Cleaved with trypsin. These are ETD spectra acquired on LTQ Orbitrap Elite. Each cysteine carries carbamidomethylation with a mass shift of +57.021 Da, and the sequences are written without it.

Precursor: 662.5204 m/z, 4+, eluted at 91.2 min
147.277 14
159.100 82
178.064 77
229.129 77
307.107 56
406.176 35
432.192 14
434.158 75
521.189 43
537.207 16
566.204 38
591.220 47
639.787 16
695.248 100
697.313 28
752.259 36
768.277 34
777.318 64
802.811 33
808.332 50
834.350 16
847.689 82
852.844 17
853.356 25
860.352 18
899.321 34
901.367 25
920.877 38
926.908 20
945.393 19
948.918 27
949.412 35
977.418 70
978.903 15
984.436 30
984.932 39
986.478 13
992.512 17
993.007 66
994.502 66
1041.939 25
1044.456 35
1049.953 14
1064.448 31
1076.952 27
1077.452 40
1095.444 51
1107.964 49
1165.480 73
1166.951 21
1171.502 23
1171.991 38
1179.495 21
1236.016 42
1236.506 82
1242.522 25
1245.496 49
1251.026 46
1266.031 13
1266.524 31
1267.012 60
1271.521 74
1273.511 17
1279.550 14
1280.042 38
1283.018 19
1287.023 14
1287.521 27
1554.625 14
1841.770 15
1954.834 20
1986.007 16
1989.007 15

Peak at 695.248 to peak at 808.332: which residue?
Difference 113.084, in line with leucine or isoleucine (L/I) (residue mass 113.084).

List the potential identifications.
  CEVCELHVHPDCVPFACSDCR, very strong, 99%

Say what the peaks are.
159.100 = z_1+, 178.064 = c_1+, 307.107 = c_2+, 406.176 = c_3+, 434.158 = z_3+, 521.189 = z_4+, 537.207 = y_4+, 566.204 = c_4+, 639.787 = c_10++, 695.248 = c_5+, 752.259 = z_6+, 768.277 = y_6+, 777.318 = c_12++, 802.811 = z_13++, 808.332 = c_6+, 899.321 = z_7+, 920.877 = z_15++, 945.393 = c_7+, 948.918 = c_15++, 949.412 = c_15++ M+1, 977.418 = z_16++, 984.436 = c_16++, 984.932 = c_16++ M+1, 1041.939 = z_17++, 1044.456 = c_8+, 1064.448 = c_17++, 1095.444 = z_9+, 1107.964 = c_18++, 1165.480 = c_19++, 1236.016 = z_20++, 1245.496 = c_20++, 1954.834 = z_16+H+

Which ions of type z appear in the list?
z1, z3, z4, z6, z7, z9, z13, z15, z16, z17 and z20.